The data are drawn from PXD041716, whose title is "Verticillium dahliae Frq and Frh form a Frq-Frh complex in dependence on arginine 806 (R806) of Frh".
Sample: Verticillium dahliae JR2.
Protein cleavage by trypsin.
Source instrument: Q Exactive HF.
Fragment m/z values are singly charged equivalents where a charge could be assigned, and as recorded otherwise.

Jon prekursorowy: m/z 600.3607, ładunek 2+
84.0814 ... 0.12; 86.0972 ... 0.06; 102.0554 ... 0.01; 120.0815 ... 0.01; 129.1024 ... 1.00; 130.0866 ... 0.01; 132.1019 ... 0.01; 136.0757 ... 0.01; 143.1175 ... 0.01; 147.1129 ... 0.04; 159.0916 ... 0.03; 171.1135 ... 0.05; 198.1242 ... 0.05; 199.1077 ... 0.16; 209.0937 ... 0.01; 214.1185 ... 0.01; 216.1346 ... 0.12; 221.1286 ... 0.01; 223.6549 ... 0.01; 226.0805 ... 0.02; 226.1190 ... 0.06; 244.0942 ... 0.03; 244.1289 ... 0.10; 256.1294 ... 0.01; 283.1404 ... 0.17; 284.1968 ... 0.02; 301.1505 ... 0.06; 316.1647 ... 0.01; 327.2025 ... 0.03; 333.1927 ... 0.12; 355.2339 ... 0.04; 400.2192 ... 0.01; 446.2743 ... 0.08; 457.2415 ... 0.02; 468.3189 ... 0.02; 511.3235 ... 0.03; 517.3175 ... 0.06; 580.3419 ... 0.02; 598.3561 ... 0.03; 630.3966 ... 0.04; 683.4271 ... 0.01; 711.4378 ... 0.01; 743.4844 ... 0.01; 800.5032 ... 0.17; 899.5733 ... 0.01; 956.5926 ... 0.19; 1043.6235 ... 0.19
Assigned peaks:
immonium K-17 84.08
immonium L/I 86.10
a1 129.10
y1-17 130.09
internal GL-28 143.12
y1 147.11
immonium W 159.09
internal GL 171.11
internal GVG 214.12
a2 216.13
b2-18 226.12
b2 244.13
b3-18 283.14
internal GLL 284.20
b3 301.15
y2-17 316.16
internal GVGL 327.20
y2 333.19
internal GLLA 355.23
b4 400.22
y3 446.27
b5 457.24
y4 517.32
y5 630.40
y6 743.48
y7 800.50
y8 899.57
y9 956.59
y10 1043.62
Candidates:
1) [Carbamidomethyl]-VSGVGLLALWK: 0.85
Formula: C57H94N14O14
Theoretical neutral mass: 1198.7074 Da
Error: -0.5 ppm
Share of listed intensity explained: 86%
Bond coverage: 10 of 10
Stretches of unproven order: none